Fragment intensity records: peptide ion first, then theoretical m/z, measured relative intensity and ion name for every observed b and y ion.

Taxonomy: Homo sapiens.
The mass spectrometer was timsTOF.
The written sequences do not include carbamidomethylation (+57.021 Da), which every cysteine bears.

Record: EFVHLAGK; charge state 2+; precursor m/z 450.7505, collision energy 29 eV
204.134(35) y2
388.255(100) y4
513.246(29) b4
525.314(31) y5
624.383(52) y6
626.330(23) b5
697.367(35) b6
771.451(31) y7

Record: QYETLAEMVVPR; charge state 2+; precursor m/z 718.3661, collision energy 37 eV
272.172(39) y2
292.129(60) b2
371.240(69) y3
421.172(20) b3
470.309(66) y4
522.219(56) b4
601.349(53) y5
635.304(100) b5
730.392(44) y6
801.429(65) y7
914.513(23) y8
1015.560(63) y9
1065.492(18) b9
1144.603(62) y10
1164.561(24) b10

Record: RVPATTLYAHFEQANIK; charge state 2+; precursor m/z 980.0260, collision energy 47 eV
445.277(33) y4
573.336(66) y5
626.362(62) b6
739.446(100) b7
849.446(59) y7
973.547(26) b9
986.505(58) y8
1110.605(34) b10

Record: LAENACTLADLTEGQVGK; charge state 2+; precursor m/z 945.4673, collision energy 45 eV
204.134(78) y2
303.203(50) y3
314.171(60) b3
428.214(35) b4
431.261(56) y4
488.283(100) y5
499.251(96) b5
617.325(100) y6
659.282(50) b6
718.373(61) y7
760.329(68) b7
831.457(37) y8
873.413(61) b8
944.451(37) b9
946.484(40) y9
1017.521(75) y10
1059.478(24) b10
1130.605(44) y11
1172.562(43) b11
1231.653(26) y12
1391.683(34) y13
1462.721(45) y14
1576.764(30) y15
1587.732(32) b15

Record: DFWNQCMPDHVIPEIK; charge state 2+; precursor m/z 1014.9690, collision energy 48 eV
449.182(47) b3
486.292(100) y4
563.225(49) b4
599.376(66) y5
691.283(50) b5
698.445(73) y6
982.355(50) b7
1047.583(57) y9

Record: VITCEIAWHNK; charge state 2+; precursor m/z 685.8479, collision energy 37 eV
398.215(88) y3
474.238(66) b4
584.294(80) y4
603.281(36) b5
655.331(79) y5
716.365(40) b6
768.415(49) y6
897.458(100) y7
1057.488(45) y8
1158.536(18) y9

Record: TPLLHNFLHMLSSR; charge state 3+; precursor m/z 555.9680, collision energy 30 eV
199.108(84) b2
462.267(17) y4
495.763(45) y8^2
552.785(38) y9^2
593.308(13) y5
621.314(64) y10^2
677.856(50) y11^2
730.366(37) y6
734.398(100) y12^2
782.924(70) y13^2
823.446(33) b7
1104.562(28) y9

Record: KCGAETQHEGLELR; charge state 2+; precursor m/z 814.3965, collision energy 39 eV
288.203(63) y2
417.191(51) b4
530.330(71) y4
647.282(41) b6
716.394(10) y6
775.340(100) b7
853.453(22) y7
981.511(98) y8

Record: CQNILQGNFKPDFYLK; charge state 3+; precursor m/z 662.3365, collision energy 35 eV
260.197(15) y2
391.708(31) y6^2
403.139(27) b3
423.260(33) y3
516.224(62) b4
570.329(29) y4
586.311(20) y9^2
614.822(58) y10^2
629.308(26) b5
678.851(100) y11^2
735.393(28) y12^2
781.875(33) b13^2
782.408(50) y6
791.935(72) y13^2
910.503(47) y7
928.431(24) b8
1228.636(51) y10

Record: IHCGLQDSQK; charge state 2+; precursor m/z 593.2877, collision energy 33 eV
362.203(32) y3
411.181(76) b3
468.202(33) b4
477.230(88) y4
581.286(95) b5
605.289(84) y5
709.345(25) b6
718.373(73) y6
775.394(100) y7
824.372(26) b7
935.425(24) y8
1072.484(68) y9

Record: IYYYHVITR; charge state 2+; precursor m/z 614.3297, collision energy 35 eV
277.155(29) b2
389.251(33) y3
440.218(100) b3
488.319(52) y4
625.378(49) y5
740.340(39) b5
788.441(38) y6
951.505(47) y7
952.493(5) b7
1114.568(38) y8